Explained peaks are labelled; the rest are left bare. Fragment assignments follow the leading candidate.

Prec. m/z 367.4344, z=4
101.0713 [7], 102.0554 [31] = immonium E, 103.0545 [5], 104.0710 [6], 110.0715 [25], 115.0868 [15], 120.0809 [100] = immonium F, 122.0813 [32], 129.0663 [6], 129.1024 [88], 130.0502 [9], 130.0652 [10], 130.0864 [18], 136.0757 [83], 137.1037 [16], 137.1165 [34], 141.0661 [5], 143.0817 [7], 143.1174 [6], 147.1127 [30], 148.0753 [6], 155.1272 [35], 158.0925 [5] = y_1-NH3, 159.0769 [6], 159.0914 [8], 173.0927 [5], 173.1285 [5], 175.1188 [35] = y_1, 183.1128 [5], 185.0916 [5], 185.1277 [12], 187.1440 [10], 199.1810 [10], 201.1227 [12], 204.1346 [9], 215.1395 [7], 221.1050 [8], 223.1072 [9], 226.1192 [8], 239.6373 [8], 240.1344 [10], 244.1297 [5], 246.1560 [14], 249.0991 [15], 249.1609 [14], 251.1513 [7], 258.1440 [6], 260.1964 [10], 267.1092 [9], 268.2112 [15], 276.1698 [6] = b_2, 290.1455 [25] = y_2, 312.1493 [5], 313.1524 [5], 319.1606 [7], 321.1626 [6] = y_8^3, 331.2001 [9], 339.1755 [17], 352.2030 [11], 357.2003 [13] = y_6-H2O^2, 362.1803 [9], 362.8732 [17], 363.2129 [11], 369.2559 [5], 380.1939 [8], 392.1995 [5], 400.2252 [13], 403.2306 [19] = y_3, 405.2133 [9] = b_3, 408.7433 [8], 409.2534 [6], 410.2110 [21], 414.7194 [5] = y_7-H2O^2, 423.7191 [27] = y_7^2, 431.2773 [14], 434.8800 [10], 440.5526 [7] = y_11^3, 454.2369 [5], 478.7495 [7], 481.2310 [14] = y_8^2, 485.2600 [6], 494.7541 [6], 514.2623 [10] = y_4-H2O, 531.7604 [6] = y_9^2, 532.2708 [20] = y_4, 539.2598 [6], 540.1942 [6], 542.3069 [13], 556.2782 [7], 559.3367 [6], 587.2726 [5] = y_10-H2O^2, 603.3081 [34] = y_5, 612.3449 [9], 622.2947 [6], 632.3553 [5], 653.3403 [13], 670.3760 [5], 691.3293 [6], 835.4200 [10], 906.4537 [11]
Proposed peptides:
1) FKETN(+0.98)DKAELDR (confident)
Mods: deamidation on N5 | Elemental formula: C62H99N17O24 | Theoretical neutral mass: 1465.7049 Da | Precursor mass error: +2.5 ppm | Explained intensity: 28% | Bond coverage: 10 of 11 | Protein match: Protein Red (IK, Q13123) | Position in protein: 519-530 | Species: Homo sapiens | Measured neutral mass: 1465.708 Da

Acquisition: Organism(s): Homo sapiens. The sample: material: prostate tissue, FFPE radical prostatectomy; extract: whole cell protein extract, FASP digest; method: super-SILAC spike-in, SAX fractionation, Q Exactive. Digestion was done with trypsin. Ion dissociation was performed by HCD.